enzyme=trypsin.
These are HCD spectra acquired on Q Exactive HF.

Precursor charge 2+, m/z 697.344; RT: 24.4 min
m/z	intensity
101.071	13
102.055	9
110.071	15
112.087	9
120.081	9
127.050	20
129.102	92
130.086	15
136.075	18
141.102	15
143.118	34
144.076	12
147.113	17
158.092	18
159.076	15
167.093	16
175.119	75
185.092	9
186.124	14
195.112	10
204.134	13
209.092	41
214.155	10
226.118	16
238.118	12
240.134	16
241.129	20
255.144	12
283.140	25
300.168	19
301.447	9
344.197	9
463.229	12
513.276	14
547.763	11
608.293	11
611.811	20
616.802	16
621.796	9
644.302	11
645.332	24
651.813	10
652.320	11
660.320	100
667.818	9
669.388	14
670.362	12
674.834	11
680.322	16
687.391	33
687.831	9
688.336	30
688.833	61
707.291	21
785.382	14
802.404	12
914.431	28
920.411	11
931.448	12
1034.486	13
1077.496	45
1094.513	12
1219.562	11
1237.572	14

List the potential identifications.
1. [Carbamidomethyl]-NKYEDEINRR	0.90

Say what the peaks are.
mz,ion
102.055,immonium E
112.087,immonium R-NH3
136.075,immonium Y
144.076,a1
158.092,y1-NH3
175.119,y1
283.140,b2-NH3
300.168,b2
344.197,y5²⁺
463.229,b3
513.276,internal-EINR
547.763,y8²⁺
611.811,y9²⁺
669.388,y5-H2O
670.362,y5-NH3
687.391,y5
688.336,prec-H2O²⁺
688.833,prec-NH3²⁺
707.291,b5
785.382,y6-NH3
802.404,y6
914.431,y7-NH3
931.448,y7
1077.496,y8-NH3
1094.513,y8
1219.562,b9

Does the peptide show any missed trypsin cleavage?
The enzyme failed to cut after K2 and R9, giving a count of 2.

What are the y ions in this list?
y1, y5, y6, y7, y8 and y9.